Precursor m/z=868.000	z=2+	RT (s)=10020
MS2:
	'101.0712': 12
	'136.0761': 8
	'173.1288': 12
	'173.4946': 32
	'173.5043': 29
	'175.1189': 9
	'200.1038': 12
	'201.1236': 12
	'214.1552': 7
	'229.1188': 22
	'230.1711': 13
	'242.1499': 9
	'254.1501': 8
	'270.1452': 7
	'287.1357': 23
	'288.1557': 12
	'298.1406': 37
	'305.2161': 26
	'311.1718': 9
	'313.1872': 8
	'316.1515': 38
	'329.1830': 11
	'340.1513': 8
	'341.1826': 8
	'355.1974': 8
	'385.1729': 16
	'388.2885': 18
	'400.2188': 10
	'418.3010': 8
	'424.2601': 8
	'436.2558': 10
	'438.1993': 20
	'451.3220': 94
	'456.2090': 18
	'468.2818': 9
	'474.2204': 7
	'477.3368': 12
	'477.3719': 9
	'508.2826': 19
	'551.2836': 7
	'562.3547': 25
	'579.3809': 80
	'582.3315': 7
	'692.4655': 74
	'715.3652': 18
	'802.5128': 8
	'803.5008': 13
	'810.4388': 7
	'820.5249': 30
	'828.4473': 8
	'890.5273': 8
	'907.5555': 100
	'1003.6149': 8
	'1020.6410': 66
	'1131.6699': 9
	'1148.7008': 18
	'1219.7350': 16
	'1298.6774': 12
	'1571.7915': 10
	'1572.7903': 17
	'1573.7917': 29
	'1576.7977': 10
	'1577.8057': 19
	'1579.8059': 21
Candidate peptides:
1. IDSLSAQLSQLQK[TMTpro]	confident, 99%
Mods: a TMTpro tag on K13
Theoretical neutral mass: 1733.9848 Da
Source protein: Prelamin-A/C (Lmna, P48678)
Residues whose order the peaks leave open: I1-D2, L4-S5
Peak labels: 907.56: y_5, 451.32: y_1, 579.38: y_2, 692.47: y_3, 1020.64: y_6, 316.15: b_3, 298.14: b_3-H2O, 820.52: y_4, 305.22: cleaved tag, 562.35: y_2-NH3, 287.14: internal-SAQ, 229.12: b_2, 715.37: b_7, 1148.70: y_7, 1219.74: y_8, 803.50: y_4-NH3, 201.12: a_2, 101.07: Imm-Q, 288.16: a_3, 200.10: internal-AQ, 329.18: internal-QLS, 400.22: internal-LSAQ, 1131.67: y_7-NH3, 311.17: internal-QLS-H2O, 242.15: internal-QL, 890.53: y_5-NH3, 828.45: b_8, 1003.61: y_6-NH3, 313.19: internal-AQL, 802.51: y_4-H2O, 214.16: internal-QL-CO, 810.44: b_8-H2O

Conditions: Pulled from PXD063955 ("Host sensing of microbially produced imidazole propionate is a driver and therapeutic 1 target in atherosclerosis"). Organism(s): Mus musculus. The digestion used trypsin. Instrument: Orbitrap Fusion, HCD.